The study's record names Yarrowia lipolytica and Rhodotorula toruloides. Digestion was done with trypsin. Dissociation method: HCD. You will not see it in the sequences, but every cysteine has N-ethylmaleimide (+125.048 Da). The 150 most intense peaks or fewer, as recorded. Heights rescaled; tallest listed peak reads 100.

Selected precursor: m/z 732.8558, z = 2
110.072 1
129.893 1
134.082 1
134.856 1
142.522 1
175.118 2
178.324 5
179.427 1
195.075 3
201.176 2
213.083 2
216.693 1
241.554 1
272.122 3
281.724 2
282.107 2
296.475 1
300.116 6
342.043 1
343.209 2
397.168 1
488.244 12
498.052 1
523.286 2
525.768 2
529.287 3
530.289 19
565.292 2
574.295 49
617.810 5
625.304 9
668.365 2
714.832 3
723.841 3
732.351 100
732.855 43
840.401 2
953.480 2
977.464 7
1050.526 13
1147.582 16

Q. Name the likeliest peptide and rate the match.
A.
1. (ac)-TSSPPSQIHPSER - 99%

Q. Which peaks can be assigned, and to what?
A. {"574.30": "y10++", "732.86": "precursor++", "1147.58": "y10", "1050.53": "y9", "488.24": "y4", "625.30": "y5", "977.46": "b9", "300.12": "b3-H2O", "617.81": "y11++", "723.84": "precursor-H2O++", "272.12": "int. SSP", "953.48": "y8", "213.08": "b2-H2O", "525.77": "y9++", "523.29": "int. PPSQI", "175.12": "y1", "565.29": "y10-H2O++", "840.40": "b8", "397.17": "b4-H2O", "110.07": "imm. H"}

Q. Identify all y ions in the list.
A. y1, y4, y5, y8, y9, y10 and y11.

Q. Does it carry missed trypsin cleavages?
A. None were missed.